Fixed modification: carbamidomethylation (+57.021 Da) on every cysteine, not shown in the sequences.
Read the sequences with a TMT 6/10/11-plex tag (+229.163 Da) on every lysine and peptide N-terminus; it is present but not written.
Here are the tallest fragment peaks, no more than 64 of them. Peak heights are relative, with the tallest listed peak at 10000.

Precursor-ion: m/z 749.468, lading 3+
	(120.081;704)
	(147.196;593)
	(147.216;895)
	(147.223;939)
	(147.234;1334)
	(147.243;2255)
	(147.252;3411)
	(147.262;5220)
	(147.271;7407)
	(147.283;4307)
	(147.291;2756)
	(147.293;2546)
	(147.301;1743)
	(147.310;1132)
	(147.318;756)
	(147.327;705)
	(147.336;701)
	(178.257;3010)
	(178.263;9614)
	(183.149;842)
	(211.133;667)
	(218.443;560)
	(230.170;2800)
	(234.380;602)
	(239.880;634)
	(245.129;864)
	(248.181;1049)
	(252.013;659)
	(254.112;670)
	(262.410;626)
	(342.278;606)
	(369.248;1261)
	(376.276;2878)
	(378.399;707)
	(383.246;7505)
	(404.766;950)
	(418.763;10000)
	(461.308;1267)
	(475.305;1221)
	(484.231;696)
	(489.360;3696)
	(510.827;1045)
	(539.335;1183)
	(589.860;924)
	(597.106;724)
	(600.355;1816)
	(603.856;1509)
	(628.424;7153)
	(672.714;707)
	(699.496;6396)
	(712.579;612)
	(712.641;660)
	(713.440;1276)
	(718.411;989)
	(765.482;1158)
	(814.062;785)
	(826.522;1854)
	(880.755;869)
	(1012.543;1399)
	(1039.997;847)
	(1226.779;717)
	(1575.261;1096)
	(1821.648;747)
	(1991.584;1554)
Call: TLLAHAIAGELDLPILK (confidence 99%)
Mods: only the fixed ones
Formula: C99[13C]8H182N22[15N]2O27
Monoisotopic mass: 2245.3815 Da
Cleavages seen: 10 of 16
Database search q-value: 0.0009
Species: Cricetulus griseus
Measured neutral mass: 2245.382 Da
Residues whose order the peaks leave open: T1-A4, L11-L13, P14-I15
Ion assignments: cleaved tag 230.170; y1 376.276; b5 2+ 383.246; b6 2+ 418.763; b7 2+ 475.305; y2 489.360; b8 2+ 510.827; b9 2+ 539.335; b10 2+ 603.856; b4 628.424; y4 699.496; b5 765.482

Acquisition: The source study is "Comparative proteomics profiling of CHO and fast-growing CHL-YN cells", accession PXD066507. Species: Cricetulus griseus. Recorded for this sample: tmt channels: CHO-K1-IgG cells, CHL-YN-IgG cells, lung tissue (triplicates); fraction: 23. Protein digestion was performed with trypsin. The peptide ions were fragmented by HCD; the mass spectrometer was Orbitrap Fusion Lumos.